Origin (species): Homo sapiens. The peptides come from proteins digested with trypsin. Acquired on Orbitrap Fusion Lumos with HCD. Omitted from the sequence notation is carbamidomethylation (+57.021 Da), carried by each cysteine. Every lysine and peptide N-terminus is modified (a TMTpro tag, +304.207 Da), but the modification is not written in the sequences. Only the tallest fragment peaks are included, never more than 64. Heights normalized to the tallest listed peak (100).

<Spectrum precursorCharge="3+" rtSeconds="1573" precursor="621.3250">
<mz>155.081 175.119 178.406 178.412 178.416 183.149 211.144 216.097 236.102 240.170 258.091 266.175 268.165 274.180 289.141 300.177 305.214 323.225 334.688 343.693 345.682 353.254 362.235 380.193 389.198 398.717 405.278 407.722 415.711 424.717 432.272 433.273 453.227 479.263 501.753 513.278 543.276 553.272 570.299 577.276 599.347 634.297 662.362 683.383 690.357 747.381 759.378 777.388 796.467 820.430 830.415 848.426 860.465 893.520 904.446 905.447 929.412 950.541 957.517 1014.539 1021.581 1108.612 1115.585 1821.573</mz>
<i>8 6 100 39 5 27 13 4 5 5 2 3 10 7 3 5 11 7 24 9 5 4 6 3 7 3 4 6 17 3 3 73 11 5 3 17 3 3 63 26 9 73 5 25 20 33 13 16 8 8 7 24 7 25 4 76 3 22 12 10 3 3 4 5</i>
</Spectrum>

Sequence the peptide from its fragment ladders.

The neutral mass is 1860.953 Da for the 3+ precursor at m/z 621.3250.

y series, C-terminal residue first, counted from water plus a proton (19.018):
y1 175.119: +156.101 = R
y? 577.276: +402.157 = unidentified residues
y? 634.297: +57.021 = G
y? 747.381: +113.084 = L/I
y? 860.465: +113.084 = L/I
y? 957.517: +97.052 = P
y? 1014.539: +57.022 = G
Delta mass, final y ion to intact peptide (MH+): 847.42 = unidentified residues

b fragments, read from the N-terminus, starting with one proton (1.007):
b1 362.235: +361.228 = G with the terminal +304.21
b2 433.273: +71.038 = A
b4 690.357: +257.084 = a gap that fits C(+57.02) + P, or E + Q (order open)
b5 777.388: +87.031 = S
b6 848.426: +71.038 = A
b7 905.447: +57.021 = G
b9 1115.585: +210.138 = a gap that fits L/I + P (order open)

So far the sequence reads GA[257.084 Da]SAGPLLG[402.157 Da]R, with masses in place of the unread parts. Each L may be isoleucine.

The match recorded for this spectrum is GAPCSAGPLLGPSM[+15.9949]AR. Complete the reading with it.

257.084 Da is PC[+57.0215], whose residues add up to 257.083.
402.157 Da is PSM[+15.9949]A, whose residues add up to 402.157.
The peptide's calculated mass is 1860.951 Da.

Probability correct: 98%
Explained peaks:
- 175.119: y1
- 577.276: y5
- 289.141: y5^2
- 634.297: y6
- 747.381: y7
- 860.465: y8
- 957.517: y9
- 479.263: y9^2
- 1014.539: y10
- 362.235: b1
- 433.273: b2
- 690.357: b4
- 777.388: b5
- 848.426: b6
- 905.447: b7
- 1115.585: b9
- 513.278: y5-CH4SO
- 570.299: y6-CH4SO
- 683.383: y7-CH4SO
- 796.467: y8-CH4SO
- 893.520: y9-CH4SO
- 950.541: y10-CH4SO
- 1021.581: y11-CH4SO
- 1108.612: y12-CH4SO
- 759.378: b5-H2O
- 830.415: b6-H2O
- 405.278: a2
- 662.362: a4
- 820.430: a6
- 155.081: int. GP
- 183.149: int. PL-CO
- 211.144: int. PL
- 216.097: int. SAG
- 258.091: int. PC
- 268.165: int. GPL
- 305.214: intact tag